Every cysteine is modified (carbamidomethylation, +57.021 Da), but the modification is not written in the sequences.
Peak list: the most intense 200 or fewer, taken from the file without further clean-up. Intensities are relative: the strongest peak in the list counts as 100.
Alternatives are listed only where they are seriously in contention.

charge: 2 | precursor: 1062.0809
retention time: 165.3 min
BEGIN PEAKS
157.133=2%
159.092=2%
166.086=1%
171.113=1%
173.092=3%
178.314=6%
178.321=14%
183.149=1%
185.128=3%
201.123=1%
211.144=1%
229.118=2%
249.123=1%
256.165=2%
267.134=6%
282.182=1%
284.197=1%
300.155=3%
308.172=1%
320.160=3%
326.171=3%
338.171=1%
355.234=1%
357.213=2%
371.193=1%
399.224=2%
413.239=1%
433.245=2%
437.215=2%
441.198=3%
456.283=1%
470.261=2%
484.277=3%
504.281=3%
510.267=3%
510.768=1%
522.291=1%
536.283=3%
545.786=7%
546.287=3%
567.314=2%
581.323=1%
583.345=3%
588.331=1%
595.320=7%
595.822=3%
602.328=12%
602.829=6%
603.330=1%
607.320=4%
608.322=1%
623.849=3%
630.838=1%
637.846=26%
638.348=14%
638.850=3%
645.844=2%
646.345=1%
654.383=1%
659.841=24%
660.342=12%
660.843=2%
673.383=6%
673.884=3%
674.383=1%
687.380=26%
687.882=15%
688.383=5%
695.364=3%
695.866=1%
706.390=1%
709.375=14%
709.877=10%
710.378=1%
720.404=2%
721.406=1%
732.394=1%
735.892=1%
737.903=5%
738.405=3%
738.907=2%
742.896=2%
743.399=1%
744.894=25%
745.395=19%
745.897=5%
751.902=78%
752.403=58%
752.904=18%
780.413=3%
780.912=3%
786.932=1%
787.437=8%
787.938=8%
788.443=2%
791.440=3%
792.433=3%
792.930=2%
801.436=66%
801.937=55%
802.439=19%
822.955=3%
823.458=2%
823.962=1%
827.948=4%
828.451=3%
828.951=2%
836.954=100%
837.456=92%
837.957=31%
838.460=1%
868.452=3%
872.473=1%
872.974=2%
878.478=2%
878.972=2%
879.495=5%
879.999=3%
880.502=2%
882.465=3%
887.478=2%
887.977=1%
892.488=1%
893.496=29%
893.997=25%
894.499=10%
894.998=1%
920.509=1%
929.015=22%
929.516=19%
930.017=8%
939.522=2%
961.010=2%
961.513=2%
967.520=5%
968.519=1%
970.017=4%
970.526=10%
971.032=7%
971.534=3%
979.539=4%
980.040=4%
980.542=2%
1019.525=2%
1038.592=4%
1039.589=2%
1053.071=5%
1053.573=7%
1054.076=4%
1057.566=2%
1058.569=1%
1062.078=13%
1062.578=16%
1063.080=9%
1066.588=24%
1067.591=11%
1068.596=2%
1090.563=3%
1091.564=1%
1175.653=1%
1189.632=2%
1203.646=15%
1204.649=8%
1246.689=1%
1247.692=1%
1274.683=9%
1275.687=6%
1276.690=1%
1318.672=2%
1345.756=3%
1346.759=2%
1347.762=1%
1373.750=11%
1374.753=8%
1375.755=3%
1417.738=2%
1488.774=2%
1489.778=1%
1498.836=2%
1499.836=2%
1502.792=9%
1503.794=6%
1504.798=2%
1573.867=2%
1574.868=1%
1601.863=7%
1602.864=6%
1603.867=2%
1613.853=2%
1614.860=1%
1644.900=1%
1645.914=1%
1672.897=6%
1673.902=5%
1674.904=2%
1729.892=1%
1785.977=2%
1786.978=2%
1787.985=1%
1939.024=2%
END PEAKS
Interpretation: LAPLN[+0.9840]DSRVVHAVEVALATF - 95%
Formula: C96H155N25O29
Mass error: +2.4 ppm
Explained intensity: 79%
Cleavages seen: 16 of 19
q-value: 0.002
Organism: Bos taurus
Order not shown by the fragments: L1-A2, L4-N5, S7-R8
Annotation: a2 = 157.13, y1 = 166.09, int. AV = 171.11, int. AT = 173.09, int. PL-CO = 183.15, b2 = 185.13, int. LN[+0.9840]-CO = 201.12, int. PL = 211.14, int. LN[+0.9840] = 229.12, y2-H2O = 249.12, int. ALA = 256.17, y2 = 267.13, b3 = 282.18, int. VAL = 284.20, int. AVE = 300.16, int. VHA = 308.17, y3-H2O = 320.16, int. PLN[+0.9840] = 326.17, y3 = 338.17, int. VALA = 355.23, int. ALAT = 357.21, int. AVEV = 399.22, int. EVAL = 413.24, y4-H2O = 433.25, int. HAVE = 437.22, int. PLN[+0.9840]D = 441.20, y5-H2O = 504.28, y5 = 522.29, b11++ = 602.33, b11++ isotope = 602.83, b11++ 2nd isotope = 603.33, b12++ = 637.85, b12++ isotope = 638.35, b12++ 2nd isotope = 638.85, b13++ = 687.38, b13++ isotope = 687.88, b13++ 2nd isotope = 688.38, y7-H2O = 732.39, b14-H2O++ = 742.90, b14-H2O++ isotope = 743.40, b14++ = 751.90, b14++ isotope = 752.40, b14++ 2nd isotope = 752.90, b15-H2O++ = 792.43, b15-H2O++ isotope = 792.93, b15++ = 801.44, b15++ isotope = 801.94, b15++ 2nd isotope = 802.44, b16-H2O++ = 827.95, b16-H2O++ isotope = 828.45, b16-H2O++ 2nd isotope = 828.95, b16++ = 836.95, b16++ isotope = 837.46, b16++ 2nd isotope = 837.96, b16++ 3rd isotope = 838.46, b8 = 868.45, b17++ = 893.50, b17++ isotope = 894.00, b17++ 2nd isotope = 894.50, b17++ 3rd isotope = 895.00, y9 = 920.51, b18++ = 929.02, b18++ isotope = 929.52, b18++ 2nd isotope = 930.02, a9 = 939.52, y18-H2O++ = 961.01, y18-H2O++ isotope = 961.51, b9 = 967.52, b9 isotope = 968.52, y18++ = 970.02, b19-H2O++ = 970.53, b19-H2O++ isotope = 971.03, b19-H2O++ 2nd isotope = 971.53, b19++ = 979.54, b19++ isotope = 980.04, b19++ 2nd isotope = 980.54, a10 = 1038.59, a10 isotope = 1039.59, precursor-H2O++ = 1053.07, precursor-NH3++ = 1053.57, precursor-NH3++ isotope = 1054.08, y10 = 1057.57, y10 isotope = 1058.57, precursor++ = 1062.08, precursor++ isotope = 1062.58, precursor++ 2nd isotope = 1063.08, b10 = 1066.59, b10 isotope = 1067.59, b10 2nd isotope = 1068.60, a11 = 1175.65, b11 = 1203.65, b11 isotope = 1204.65, a12 = 1246.69, a12 isotope = 1247.69, b12 = 1274.68, b12 isotope = 1275.69, b12 2nd isotope = 1276.69, a13 = 1345.76, a13 isotope = 1346.76, a13 2nd isotope = 1347.76, b13 = 1373.75, b13 isotope = 1374.75, b13 2nd isotope = 1375.76, y14 = 1498.84, y14 isotope = 1499.84, b14 = 1502.79, b14 isotope = 1503.79, b14 2nd isotope = 1504.80, a15 = 1573.87, a15 isotope = 1574.87, b15 = 1601.86, b15 isotope = 1602.86, b15 2nd isotope = 1603.87, y15 = 1613.85, y15 isotope = 1614.86, a16 = 1644.90, a16 isotope = 1645.91, b16 = 1672.90, b16 isotope = 1673.90, b16 2nd isotope = 1674.90, b17 = 1785.98, b17 isotope = 1786.98, b17 2nd isotope = 1787.99, y18 = 1939.02

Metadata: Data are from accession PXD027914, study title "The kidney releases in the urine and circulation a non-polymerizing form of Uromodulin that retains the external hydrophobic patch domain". This one is from Homo sapiens. Conditions of this sample: method: Orbitrap Fusion Lumos, chymotrypsin digest, EThcD. Digestion was done with chymotrypsin. Fragmentation = HCD.